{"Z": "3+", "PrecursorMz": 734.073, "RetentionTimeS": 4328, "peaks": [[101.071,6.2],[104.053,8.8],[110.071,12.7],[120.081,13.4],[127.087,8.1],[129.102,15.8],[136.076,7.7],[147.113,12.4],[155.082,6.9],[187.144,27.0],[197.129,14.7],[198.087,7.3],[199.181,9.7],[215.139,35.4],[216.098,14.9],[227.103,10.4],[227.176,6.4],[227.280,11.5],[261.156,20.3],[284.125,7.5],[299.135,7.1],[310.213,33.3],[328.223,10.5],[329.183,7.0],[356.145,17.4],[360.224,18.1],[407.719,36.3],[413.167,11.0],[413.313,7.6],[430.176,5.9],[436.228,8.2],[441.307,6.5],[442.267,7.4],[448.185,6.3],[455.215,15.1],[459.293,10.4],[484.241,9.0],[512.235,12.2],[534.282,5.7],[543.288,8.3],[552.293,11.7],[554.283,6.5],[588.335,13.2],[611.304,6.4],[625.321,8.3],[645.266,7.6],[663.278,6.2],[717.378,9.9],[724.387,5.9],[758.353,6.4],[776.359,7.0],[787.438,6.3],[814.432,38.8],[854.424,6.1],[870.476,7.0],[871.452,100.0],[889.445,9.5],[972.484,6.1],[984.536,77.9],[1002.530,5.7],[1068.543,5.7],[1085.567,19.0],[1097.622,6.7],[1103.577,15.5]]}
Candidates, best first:
  ITLINTMTNTILGPEEVVNK (high)
Modifications: none; Formula: C96H166N24O32S; Matched intensity: 80%; Cleavage: one end was not made by the enzyme; Order not fixed by the main ion series: I1-T2, N5-M7, T8-N9
Peak labels:
104.053,Imm-M
127.087,int. GP-CO
129.102,y(1)-H2O
147.113,y(1)
155.082,int. GP
187.144,a(2)
197.129,b(2)-H2O
198.087,int. NT-H2O
199.181,int. LI-CO
215.139,b(2)
216.098,int. NT
227.103,int. PE
227.176,int. LI
261.156,y(2)
284.125,int. GPE
310.213,b(3)-H2O
328.223,b(3)
329.183,int. INT
356.145,int. PEE
360.224,y(3)
407.719,y(7)(2+)
413.167,int. GPEE
413.313,a(4)
436.228,y(8)(2+)
441.307,b(4)
442.267,y(4)-NH3
448.185,int. NTMT
455.215,int. PEEV
459.293,y(4)
554.283,int. PEEVV
588.335,y(5)
717.378,y(6)
787.438,b(7)
814.432,y(7)
854.424,y(8)-NH3
870.476,b(8)-H2O
871.452,y(8)
984.536,y(9)
1002.530,b(9)
1085.567,b(10)-H2O
1097.622,y(10)
1103.577,b(10)

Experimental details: Protein cleavage by trypsin. Tandem mass spectra were obtained by HCD.